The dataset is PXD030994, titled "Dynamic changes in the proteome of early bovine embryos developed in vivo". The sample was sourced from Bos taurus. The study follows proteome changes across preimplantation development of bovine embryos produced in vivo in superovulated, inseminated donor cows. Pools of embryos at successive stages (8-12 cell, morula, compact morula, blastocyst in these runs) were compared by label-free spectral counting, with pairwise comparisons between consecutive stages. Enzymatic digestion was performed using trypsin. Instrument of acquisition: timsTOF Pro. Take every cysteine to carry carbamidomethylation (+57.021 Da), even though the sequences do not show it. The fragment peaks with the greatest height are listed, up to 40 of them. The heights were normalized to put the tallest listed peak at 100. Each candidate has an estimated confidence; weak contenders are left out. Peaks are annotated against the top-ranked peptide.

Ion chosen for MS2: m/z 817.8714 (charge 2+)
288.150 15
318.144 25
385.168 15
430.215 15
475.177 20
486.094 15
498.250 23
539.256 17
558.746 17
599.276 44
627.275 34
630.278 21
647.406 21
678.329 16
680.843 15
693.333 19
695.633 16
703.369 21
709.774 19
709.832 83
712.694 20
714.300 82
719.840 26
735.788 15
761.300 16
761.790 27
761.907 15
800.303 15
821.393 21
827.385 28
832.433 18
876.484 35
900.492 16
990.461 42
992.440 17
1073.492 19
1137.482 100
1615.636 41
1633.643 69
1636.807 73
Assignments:
498.250 → b5
599.276 → y5
627.275 → b6-H2O
709.832 → y12^2
714.300 → y6
827.385 → y7
1073.492 → y9-CH4SO
1137.482 → y9
First choice: ESPLAM(ox)YIDSYSSR, 0.90
Modifications: oxidation on M6
Precursor mass error: -0.7 ppm
Intensity explained: 35%
Cleavages seen: 5 of 13
Protein: NADH dehydrogenase [ubiquinone] 1 alpha subcomplex assembly factor 3 (NDUFAF3, Q2HJI2)
Species: Bos taurus
Neutral mass: 1633.728 Da
Order not fixed by the main ion series: E1-S2, P3-A5, M6-Y7, S10-R14